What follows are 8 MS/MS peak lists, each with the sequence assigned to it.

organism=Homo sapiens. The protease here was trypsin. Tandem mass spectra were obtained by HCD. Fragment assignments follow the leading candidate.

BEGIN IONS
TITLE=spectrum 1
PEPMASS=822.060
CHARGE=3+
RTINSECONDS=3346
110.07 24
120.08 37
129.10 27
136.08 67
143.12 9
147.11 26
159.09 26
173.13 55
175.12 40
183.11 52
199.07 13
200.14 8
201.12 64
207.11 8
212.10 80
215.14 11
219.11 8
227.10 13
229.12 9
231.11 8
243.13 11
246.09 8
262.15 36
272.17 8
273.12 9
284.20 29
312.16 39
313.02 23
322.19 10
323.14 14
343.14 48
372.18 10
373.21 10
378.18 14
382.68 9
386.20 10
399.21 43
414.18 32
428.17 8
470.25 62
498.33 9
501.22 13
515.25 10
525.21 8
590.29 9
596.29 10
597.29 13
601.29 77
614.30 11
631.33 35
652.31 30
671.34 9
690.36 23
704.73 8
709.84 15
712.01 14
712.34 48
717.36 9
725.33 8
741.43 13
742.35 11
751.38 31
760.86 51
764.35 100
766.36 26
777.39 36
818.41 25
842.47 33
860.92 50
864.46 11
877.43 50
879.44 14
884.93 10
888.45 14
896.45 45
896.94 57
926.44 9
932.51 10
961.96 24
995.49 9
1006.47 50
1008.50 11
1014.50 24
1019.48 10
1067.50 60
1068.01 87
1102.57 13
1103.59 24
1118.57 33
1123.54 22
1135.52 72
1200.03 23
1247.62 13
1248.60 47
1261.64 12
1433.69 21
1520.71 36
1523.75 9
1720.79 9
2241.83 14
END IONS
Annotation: 110.07 imm. H, 136.08 imm. Y, 173.13 a2, 175.12 y1, 183.11 b2-H2O, 201.12 b2, 212.10 internal PN, 215.14 internal LE-CO, 227.10 internal EP, 243.13 internal LE, 246.09 internal NM, 262.15 y2, 273.12 internal SGQ, 312.16 b3-H2O, 343.14 internal PNM, 372.18 internal LEE, 382.68 y6++, 399.21 y3, 414.18 internal PNMA, 470.25 y4, 601.29 y5, 712.01 y19+++, 712.34 y19+++ isotope, 717.36 y12++, 725.33 b7-H2O, 760.86 y13++, 764.35 y6, 860.92 y15++, 877.43 y7, 896.45 y16++, 896.94 y16++ isotope, 926.44 b9-NH3, 961.96 y17++, 1006.47 y8, 1067.50 y19++, 1068.01 y19++ isotope, 1135.52 y9, 1248.60 y10, 1433.69 y12, 1520.71 y13
Suggested sequence: LSEPNMASISGQLEELYMAHSR selected as M+1
ID confidence: highly likely, 85%
Competing matches: none found
Molecular formula: C104H167N29O36S2; Bond coverage: 17 of 21; Measured neutral mass: 2463.158 Da (M+1 peak)

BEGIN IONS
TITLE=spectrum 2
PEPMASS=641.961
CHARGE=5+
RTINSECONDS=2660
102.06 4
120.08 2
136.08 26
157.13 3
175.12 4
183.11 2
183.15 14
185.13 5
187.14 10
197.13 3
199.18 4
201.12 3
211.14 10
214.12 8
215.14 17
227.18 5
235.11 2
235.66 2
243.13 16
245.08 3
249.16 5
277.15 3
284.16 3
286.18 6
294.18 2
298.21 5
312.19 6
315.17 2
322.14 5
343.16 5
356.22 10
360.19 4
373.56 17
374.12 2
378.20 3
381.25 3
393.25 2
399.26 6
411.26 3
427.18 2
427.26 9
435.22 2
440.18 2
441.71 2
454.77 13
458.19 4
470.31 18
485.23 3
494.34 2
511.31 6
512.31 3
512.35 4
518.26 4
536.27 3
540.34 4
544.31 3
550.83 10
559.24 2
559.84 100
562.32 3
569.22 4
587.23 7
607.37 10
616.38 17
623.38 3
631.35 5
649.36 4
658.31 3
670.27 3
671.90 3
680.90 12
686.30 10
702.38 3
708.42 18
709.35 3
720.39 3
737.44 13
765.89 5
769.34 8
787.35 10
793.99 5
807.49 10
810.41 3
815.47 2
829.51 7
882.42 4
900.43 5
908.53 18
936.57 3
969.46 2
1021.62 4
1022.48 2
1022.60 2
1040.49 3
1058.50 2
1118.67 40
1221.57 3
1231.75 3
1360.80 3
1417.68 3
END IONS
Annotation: 102.06 imm. E, 136.08 imm. Y, 157.13 internal IA-CO, 175.12 y1, 183.11 internal VT-H2O, 183.15 internal IP-CO, 185.13 internal IA, 187.14 internal TL-CO, 197.13 internal PV, 199.18 internal LL-CO, 201.12 internal VT, 211.14 internal IP, 214.12 b3, 215.14 internal TL, 227.18 internal LL, 235.11 internal AY, 235.66 y4++, 243.13 internal LE, 245.08 internal ED, 249.16 internal YI-CO, 277.15 internal YI, 286.18 internal TIA, 294.18 internal PLT-H2O, 298.21 internal IAL, 312.19 internal PLT, 315.17 a4, 322.14 internal SAY, 343.16 b4, 356.22 internal LLE, 360.19 internal YIT-H2O, 373.56 y10+++, 374.12 internal EDE, 378.20 internal YIT, 399.26 internal ITIA, 411.26 y11+++, 427.26 internal ALLE, 435.22 internal LSAY, 440.18 b5-H2O, 454.77 y8++, 458.19 b5, 470.31 y4, 511.31 y9++, 512.31 internal PLTVT, 550.83 y10-H2O++, 559.24 a6, 559.84 y10++, 569.22 b6-H2O, 587.23 b6, 607.37 y5, 616.38 y11++, 658.31 a7, 671.90 y12-H2O++, 680.90 y12++, 686.30 b7, 708.42 y6, 737.44 y13++, 769.34 b8-H2O, 787.35 b8, 793.99 y14++, 807.49 y7, 829.51 y15++, 882.42 b9-H2O, 900.43 b9, 908.53 y8, 936.57 y17++, 969.46 b10-H2O, 1021.62 y9, 1040.49 b11-H2O, 1058.50 b11, 1118.67 y10, 1221.57 b12, 1231.75 y11, 1360.80 y12, 1417.68 b14-H2O
Suggested sequence: GGVEDEVTLSAYITIALLEIPLTVTHPVVR
ID confidence: almost certain, 99%
Competing matches: none found
Molecular formula: C146H241N35O45; Bond coverage: 23 of 29; Measured neutral mass: 3204.769 Da

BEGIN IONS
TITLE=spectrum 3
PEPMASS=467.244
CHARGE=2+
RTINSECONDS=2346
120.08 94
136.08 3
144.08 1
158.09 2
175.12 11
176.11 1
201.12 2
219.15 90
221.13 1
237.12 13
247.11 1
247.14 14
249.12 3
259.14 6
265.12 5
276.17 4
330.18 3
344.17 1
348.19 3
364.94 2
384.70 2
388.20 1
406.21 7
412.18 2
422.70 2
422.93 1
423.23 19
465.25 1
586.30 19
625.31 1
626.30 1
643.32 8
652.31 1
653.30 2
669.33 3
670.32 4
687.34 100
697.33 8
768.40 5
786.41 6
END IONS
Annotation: 120.08 imm. F, 136.08 imm. Y, 158.09 y1-NH3, 175.12 y1, 201.12 internal VT, 219.15 a2, 221.13 internal FT-CO, 237.12 internal TY-CO, 247.11 internal TY-H2O, 247.14 b2, 249.12 internal FT, 259.14 y2-NH3, 265.12 internal TY, 276.17 y2, 330.18 b3-H2O, 348.19 b3, 384.70 y6-H2O++, 406.21 y3-NH3, 412.18 internal TYF, 423.23 y3, 586.30 y4, 669.33 y5-H2O, 670.32 y5-NH3, 687.34 y5, 768.40 y6-H2O, 786.41 y6
Suggested sequence: FVTYFTR
ID confidence: almost certain, 99%
Competing matches: none found
Molecular formula: C46H64N10O11; Bond coverage: 6 of 6; Measured neutral mass: 932.473 Da

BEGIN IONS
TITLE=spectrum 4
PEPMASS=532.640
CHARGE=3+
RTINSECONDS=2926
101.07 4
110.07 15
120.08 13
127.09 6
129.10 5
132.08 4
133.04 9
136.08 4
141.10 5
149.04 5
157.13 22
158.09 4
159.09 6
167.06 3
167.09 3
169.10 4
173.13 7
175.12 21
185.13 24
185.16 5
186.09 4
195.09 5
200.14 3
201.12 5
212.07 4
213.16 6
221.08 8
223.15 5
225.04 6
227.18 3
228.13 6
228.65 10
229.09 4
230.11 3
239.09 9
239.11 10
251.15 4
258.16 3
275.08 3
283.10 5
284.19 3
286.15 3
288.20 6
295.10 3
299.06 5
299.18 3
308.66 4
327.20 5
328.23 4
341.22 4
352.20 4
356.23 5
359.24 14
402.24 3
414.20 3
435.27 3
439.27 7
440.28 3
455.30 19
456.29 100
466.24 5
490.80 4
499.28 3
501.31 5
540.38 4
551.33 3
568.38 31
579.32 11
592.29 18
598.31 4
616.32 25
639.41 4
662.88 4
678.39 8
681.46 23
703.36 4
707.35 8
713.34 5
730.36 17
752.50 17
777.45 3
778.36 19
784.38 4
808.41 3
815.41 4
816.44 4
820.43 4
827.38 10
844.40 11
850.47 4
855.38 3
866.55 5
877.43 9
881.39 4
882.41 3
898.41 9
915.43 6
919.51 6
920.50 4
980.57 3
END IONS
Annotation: 133.04 imm. C(cam), 141.10 internal PA-CO, 157.13 internal LA-CO, 158.09 y1-NH3, 169.10 internal PA, 175.12 y1, 185.13 internal LA, 185.16 internal LV-CO, 186.09 internal AN, 213.16 internal LV, 227.18 internal IL, 228.65 y4++, 229.09 internal NN, 275.08 internal NC[Carbamidomethyl], 288.20 y2, 308.66 y5++, 328.23 a3, 356.23 b3, 359.24 y3, 439.27 y4-NH3, 455.30 b4, 456.29 y4, 490.80 b9++, 568.38 b5, 616.32 y5, 681.46 b6, 713.34 y6-NH3, 730.36 y6, 752.50 b7, 827.38 y7-NH3, 844.40 y7, 866.55 b8, 898.41 y8-NH3
Suggested sequence: [Carbamyl]-AKLVILANNC[Carbamidomethyl]PALR
ID confidence: almost certain, 99%
Competing matches: none found
Molecular formula: C69H122N22O19S; Bond coverage: 11 of 13; Measured neutral mass: 1594.898 Da

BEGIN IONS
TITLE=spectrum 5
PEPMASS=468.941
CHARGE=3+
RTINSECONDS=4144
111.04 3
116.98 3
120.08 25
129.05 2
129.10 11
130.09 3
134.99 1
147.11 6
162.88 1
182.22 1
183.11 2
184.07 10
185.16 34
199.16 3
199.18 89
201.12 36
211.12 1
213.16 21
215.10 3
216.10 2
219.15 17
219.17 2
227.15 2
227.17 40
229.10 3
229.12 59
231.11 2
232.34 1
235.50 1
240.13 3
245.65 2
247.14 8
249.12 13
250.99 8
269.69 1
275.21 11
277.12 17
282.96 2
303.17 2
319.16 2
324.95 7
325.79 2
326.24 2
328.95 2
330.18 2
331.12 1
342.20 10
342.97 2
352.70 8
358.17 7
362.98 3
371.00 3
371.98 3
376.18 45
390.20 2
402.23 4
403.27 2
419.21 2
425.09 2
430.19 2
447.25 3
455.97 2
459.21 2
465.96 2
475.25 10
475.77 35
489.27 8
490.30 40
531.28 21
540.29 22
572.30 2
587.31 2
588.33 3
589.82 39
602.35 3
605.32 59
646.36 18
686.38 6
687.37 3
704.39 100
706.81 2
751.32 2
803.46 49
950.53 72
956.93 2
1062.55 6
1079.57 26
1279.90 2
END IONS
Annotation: 120.08 imm. F, 129.10 y1-H2O, 130.09 y1-NH3, 147.11 y1, 185.16 internal LV-CO, 199.18 a2, 201.12 internal VE-CO, 213.16 internal LV, 215.10 internal VD, 216.10 internal SQ, 219.15 internal FV-CO, 227.17 b2, 229.12 internal VE, 245.65 y4++, 247.14 internal FV, 249.12 internal EF-CO, 275.21 y2, 277.12 internal EF, 303.17 y5++, 326.24 b3, 331.12 internal DSQ, 342.20 internal LVE, 352.70 y6++, 358.17 internal VEF-H2O, 376.18 internal VEF, 402.23 y7++, 403.27 y3, 430.19 internal VDSQ, 459.21 internal DSQK, 475.25 internal VEFV, 475.77 y8++, 489.27 internal LVEF, 490.30 y4, 531.28 y9-H2O++, 540.29 y9++, 587.31 y5-H2O, 589.82 y10++, 602.35 b5, 605.32 y5, 646.36 y11++, 686.38 y6-H2O, 687.37 y6-NH3, 704.39 y6, 803.46 y7, 950.53 y8, 1079.57 y9
Suggested sequence: ILVEFVVDSQKK
ID confidence: almost certain, 99%
Competing matches: none found
Molecular formula: C65H109N15O19; Bond coverage: 11 of 11; Measured neutral mass: 1403.801 Da

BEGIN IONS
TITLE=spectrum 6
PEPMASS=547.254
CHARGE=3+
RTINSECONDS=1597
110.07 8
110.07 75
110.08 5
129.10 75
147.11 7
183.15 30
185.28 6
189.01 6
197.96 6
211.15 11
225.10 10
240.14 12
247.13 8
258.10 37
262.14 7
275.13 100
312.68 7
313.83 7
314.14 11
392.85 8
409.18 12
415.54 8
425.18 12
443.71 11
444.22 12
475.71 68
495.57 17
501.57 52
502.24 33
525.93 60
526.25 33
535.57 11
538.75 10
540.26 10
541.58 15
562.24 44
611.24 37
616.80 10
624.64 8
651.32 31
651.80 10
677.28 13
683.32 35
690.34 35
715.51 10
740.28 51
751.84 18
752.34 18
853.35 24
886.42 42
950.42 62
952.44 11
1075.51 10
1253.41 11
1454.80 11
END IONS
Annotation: 110.07 imm. H, 129.10 y1-H2O, 147.11 y1, 183.15 internal PL-CO, 211.15 internal PL, 225.10 internal HS, 247.13 a2, 262.14 y2, 275.13 b2, 409.18 y3, 475.71 y8++, 501.57 y13+++, 525.93 prec-CH4SO+++, 541.58 prec-NH3+++, 562.24 b5, 611.24 y5, 651.32 y12-CH4SO++, 683.32 y12++, 690.34 b6, 740.28 y6, 751.84 y13++, 752.34 y13++ isotope, 853.35 y7, 886.42 y8-CH4SO, 950.42 y8
Suggested sequence: HHSAEKPLESDM[Oxidation]DK
ID confidence: almost certain, 99%
Competing matches: none found
Molecular formula: C67H106N20O26S; Bond coverage: 10 of 13; Measured neutral mass: 1638.740 Da

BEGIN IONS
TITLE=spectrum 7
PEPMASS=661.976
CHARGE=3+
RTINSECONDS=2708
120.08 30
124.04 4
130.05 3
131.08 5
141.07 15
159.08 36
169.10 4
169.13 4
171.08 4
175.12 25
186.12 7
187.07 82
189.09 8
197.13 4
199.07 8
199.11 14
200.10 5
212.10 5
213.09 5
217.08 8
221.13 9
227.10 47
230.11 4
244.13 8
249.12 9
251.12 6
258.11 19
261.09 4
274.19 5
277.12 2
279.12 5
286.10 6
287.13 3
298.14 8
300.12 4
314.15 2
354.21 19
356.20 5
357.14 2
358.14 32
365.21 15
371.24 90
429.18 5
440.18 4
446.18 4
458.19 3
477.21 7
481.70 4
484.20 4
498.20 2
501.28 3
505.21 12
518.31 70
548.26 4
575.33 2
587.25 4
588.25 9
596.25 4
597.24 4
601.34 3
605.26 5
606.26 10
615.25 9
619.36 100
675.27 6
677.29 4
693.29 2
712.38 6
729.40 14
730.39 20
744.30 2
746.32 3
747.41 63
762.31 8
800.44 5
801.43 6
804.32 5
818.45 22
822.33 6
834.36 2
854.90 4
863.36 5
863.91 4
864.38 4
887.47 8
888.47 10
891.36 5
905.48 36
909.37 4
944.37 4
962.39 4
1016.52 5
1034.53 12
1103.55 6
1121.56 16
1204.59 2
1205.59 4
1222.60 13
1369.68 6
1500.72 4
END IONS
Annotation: 120.08 imm. F, 159.08 a2, 169.10 internal AP, 169.13 internal PV-CO, 171.08 internal TS-H2O, 175.12 y1, 186.12 y3++, 187.07 b2, 189.09 internal TS, 197.13 internal PV, 199.07 internal SE-H2O, 199.11 internal PE-CO, 200.10 internal AQ, 217.08 internal SE, 221.13 internal FT-CO, 227.10 internal PE, 230.11 a3, 249.12 internal FT, 251.12 internal MF-CO, 258.11 b3, 261.09 internal EM, 274.19 y2, 279.12 internal MF, 287.13 internal SAQ, 298.14 internal EAP, 354.21 y3-NH3, 358.14 internal PEM, 365.21 y6-H2O++, 371.24 y3, 429.18 internal APEM, 484.20 b5, 501.28 y4-NH3, 505.21 internal PEMF, 518.31 y4, 587.25 a6, 597.24 b6-H2O, 601.34 y5-H2O, 606.26 internal PEMFT, 615.25 b6, 619.36 y5, 729.40 y6-H2O, 730.39 y6-NH3, 744.30 b7-H2O, 747.41 y6, 762.31 b7, 800.44 y7-H2O, 818.45 y7, 854.90 y15-H2O++, 863.36 b8, 863.91 y15++, 887.47 y8-H2O, 905.48 y8, 1016.52 y9-H2O, 1034.53 y9, 1103.55 y10-H2O, 1121.56 y10, 1204.59 y11-H2O, 1222.60 y11, 1369.68 y12, 1500.72 y13
Suggested sequence: GEAPEMFTSESAQTFPVR
ID confidence: almost certain, 99%
Competing matches: none found
Molecular formula: C86H130N22O30S; Bond coverage: 15 of 17; Measured neutral mass: 1982.906 Da

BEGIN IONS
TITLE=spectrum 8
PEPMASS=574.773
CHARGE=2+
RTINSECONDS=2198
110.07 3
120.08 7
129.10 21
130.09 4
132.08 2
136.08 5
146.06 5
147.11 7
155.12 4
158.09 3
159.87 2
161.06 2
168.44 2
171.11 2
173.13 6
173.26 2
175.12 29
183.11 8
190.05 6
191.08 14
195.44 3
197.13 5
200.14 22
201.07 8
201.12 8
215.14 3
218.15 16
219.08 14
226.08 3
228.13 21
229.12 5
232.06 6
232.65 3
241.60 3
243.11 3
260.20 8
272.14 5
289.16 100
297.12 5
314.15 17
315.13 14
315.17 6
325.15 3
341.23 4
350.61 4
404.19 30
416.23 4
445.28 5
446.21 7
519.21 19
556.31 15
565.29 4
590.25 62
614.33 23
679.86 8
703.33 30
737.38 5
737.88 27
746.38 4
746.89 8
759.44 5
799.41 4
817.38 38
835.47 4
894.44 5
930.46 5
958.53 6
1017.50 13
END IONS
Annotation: 158.09 y1-NH3, 173.13 internal SL-CO, 175.12 y1, 183.11 internal SL-H2O, 191.08 a2, 200.14 internal LN-CO, 201.07 b2-H2O, 201.12 internal SL, 219.08 b2, 228.13 internal LN, 272.14 y2-NH3, 289.16 y2, 314.15 b3-H2O, 315.17 internal SLN, 404.19 y3, 446.21 b4, 519.21 y4, 590.25 y5, 703.33 y6, 817.38 y7, 930.46 y8, 1017.50 y9
Suggested sequence: MSLNIADN[Deamidated]NR
ID confidence: almost certain, 98%
Competing matches: none found
Molecular formula: C45H77N15O18S; Bond coverage: 9 of 9; Measured neutral mass: 1147.531 Da